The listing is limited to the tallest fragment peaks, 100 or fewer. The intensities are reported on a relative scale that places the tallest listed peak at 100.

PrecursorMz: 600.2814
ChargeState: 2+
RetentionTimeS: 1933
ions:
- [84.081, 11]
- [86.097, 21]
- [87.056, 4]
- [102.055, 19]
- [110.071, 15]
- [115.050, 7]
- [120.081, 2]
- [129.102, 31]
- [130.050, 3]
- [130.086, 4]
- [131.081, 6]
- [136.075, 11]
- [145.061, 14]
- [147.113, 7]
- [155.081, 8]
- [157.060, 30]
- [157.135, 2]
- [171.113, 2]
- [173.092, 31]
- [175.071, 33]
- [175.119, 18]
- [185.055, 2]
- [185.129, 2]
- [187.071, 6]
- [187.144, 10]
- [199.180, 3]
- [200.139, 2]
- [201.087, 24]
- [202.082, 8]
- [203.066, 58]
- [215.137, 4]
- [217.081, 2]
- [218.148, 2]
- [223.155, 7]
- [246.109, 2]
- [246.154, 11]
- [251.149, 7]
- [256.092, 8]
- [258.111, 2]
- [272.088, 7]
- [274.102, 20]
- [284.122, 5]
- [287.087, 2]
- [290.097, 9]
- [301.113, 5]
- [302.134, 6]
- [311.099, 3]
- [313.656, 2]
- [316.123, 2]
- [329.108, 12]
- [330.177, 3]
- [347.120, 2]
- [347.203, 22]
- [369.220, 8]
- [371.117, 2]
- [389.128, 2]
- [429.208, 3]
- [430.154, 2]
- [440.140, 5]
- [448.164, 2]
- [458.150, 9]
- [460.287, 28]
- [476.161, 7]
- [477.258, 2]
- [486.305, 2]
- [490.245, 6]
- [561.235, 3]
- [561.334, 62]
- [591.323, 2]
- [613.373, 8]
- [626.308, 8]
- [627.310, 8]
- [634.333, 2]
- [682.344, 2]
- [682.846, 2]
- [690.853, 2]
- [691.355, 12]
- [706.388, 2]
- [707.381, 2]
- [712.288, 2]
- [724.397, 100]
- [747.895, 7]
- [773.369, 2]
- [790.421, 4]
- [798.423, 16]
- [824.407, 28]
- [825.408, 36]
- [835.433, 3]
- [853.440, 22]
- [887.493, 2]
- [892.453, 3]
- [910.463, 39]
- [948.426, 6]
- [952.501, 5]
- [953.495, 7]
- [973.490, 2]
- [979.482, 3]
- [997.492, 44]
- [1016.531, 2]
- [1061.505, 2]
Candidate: SDSGEYTLTAR
Posterior probability: 99%
Mods: none; Calculated monoisotopic mass: 1198.5466 Da; Mass error: +1.4 ppm; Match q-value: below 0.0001; Measured neutral mass: 1198.548 Da; Order not fixed by the main ion series: S1-D2
Fragment annotation: y1 at 175.119, y2 at 246.154, y3 at 347.203, y4 at 460.287, y5 at 561.334, y6 at 724.397, y7 at 853.440, y8 at 910.463, y9 at 997.492, b2 at 203.066, b3 at 290.097, b4 at 347.120, b5 at 476.161, y3-NH3 at 330.177, y6-H2O at 706.388, y7-H2O at 835.433, y8-H2O at 892.453, y9-H2O at 979.482, y9-H2O 2+ at 490.245, b2-H2O at 185.055, b3-H2O at 272.088, b4-H2O at 329.108, b5-H2O at 458.150, a2 at 175.071, a5 at 448.164, int SG at 145.061, int TA-H2O at 155.081, int TA at 173.092, int GE at 187.071, int TL-CO at 187.144, int TL at 215.137, int SGE-H2O at 256.092, int SGE at 274.102, int DSGE at 389.128, immonium L/I at 86.097, immonium E at 102.055, immonium Y at 136.075
Another precursor seems to contribute: AETLNSNIKPTPC[Carbamidomethyl]PPR/3 at m/z 598.98, with b2 at 201.087, b3 at 302.134, y5 at 626.308, y7 at 824.407, y8 at 952.501

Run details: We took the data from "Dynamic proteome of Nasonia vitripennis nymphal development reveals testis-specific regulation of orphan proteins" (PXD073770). Species: Nasonia vitripennis. The digest was prepared with trypsin. Data were collected on Q Exactive HF.